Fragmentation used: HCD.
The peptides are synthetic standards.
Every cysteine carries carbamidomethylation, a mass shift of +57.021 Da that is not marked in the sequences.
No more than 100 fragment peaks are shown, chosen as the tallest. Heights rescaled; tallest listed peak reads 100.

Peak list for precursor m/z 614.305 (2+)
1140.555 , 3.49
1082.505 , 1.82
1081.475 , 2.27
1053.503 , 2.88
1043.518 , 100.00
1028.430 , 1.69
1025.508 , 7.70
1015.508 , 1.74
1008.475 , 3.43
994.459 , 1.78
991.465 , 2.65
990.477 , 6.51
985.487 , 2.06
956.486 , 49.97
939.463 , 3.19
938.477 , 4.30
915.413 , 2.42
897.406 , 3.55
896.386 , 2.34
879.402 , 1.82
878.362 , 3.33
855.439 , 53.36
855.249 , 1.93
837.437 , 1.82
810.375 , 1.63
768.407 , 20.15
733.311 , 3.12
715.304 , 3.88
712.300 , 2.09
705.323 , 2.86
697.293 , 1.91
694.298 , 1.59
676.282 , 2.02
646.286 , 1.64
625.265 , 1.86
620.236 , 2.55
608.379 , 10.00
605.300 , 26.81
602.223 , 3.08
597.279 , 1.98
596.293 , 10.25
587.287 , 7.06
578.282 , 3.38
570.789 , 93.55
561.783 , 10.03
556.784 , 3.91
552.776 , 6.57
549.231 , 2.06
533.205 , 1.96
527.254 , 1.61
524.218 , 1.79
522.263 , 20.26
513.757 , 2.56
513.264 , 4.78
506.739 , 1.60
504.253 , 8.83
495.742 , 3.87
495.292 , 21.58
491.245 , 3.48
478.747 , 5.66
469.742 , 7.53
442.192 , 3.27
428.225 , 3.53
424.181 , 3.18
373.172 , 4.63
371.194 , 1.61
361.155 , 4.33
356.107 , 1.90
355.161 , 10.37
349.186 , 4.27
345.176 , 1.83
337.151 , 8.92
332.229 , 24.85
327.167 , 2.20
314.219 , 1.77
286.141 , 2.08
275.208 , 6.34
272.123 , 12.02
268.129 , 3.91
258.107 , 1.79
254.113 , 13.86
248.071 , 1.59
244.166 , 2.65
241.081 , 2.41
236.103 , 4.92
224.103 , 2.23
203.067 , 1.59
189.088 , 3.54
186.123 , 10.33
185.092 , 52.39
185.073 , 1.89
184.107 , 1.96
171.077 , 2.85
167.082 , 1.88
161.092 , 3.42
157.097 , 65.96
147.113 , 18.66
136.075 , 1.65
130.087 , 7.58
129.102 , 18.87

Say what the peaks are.
1043.518,y9
570.789,y10²⁺
157.097,a2
855.439,y7
185.092,b2
956.486,y8
605.300,prec-H2O²⁺
332.229,y3
495.292,y4
522.263,y9²⁺
768.407,y6
129.102,y1-H2O
147.113,y1
254.113,b3-H2O
272.123,b3
355.161,b4-H2O
186.123,int. GK
561.783,y10-H2O²⁺
608.379,y5
1025.508,y9-H2O
130.087,y1-NH3
469.742,y8-H2O²⁺
275.208,y2
478.747,y8²⁺
373.172,b4
361.155,int. SCL
938.477,y8-H2O
349.186,int. YGK
268.129,int. PST-H2O
715.304,b7-H2O
189.088,int. ST
428.225,y7²⁺
161.092,int. ST-CO
442.192,b5-H2O
939.463,y8-NH3
733.311,b7
602.223,b6-H2O
705.323,a7
171.077,int. ST-H2O
620.236,b6
896.386,b8
286.141,int. PST
533.205,int. PSTSC
167.082,b2-H2O
345.176,a4
524.218,int. SCLY
314.219,y3-H2O
136.075,immonium Y
646.286,int. PSTSCL
248.071,int. SC

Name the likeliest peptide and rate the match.
SPSTSCLYGKK - firm

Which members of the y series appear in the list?
y1, y2, y3, y4, y5, y6, y7, y8, y9 and y10.

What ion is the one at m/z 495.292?
m/z 495.292 is assigned as y4, that is, the last 4 residues (YGKK), charge 1+.

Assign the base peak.
The peak at m/z 1043.518 is y9: the last 9 residues (STSCLYGKK), charge 1+.

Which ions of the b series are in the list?
b2, b3, b4, b6, b7 and b8.